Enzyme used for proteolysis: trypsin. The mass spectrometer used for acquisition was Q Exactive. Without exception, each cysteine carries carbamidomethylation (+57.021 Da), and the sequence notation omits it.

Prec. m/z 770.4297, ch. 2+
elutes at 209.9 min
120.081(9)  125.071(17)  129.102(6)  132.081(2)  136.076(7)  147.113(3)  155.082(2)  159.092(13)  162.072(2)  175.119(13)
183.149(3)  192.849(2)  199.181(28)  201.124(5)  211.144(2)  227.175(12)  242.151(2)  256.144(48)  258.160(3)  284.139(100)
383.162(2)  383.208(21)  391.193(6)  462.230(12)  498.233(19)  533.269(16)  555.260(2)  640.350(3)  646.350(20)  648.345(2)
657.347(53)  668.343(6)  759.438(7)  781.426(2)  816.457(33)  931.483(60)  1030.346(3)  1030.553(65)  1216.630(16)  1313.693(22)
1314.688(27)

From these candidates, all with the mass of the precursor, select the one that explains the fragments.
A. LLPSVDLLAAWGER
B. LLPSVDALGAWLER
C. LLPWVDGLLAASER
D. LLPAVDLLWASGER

C - LLPWVDGLLAASER.

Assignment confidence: firm
Peak assignments: {"y1": 175.119, "y3": 391.193, "y4": 462.230, "y5": 533.269, "y6": 646.350, "y7": 759.438, "y8": 816.457, "y9": 931.483, "y10": 1030.553, "y11": 1216.630, "y12": 1313.693, "y12^2+": 657.347, "b2": 227.175, "b7": 781.426, "y12-H2O^2+": 648.345, "a2": 199.181, "int LP-CO": 183.149, "int LP": 211.144, "int PW-CO": 256.144, "int PW": 284.139, "int PWV": 383.208, "int PWVD": 498.233, "int PWVDG": 555.260, "int PWVDGL": 668.343, "imm(W)": 159.092, "y12 M+1": 1314.688}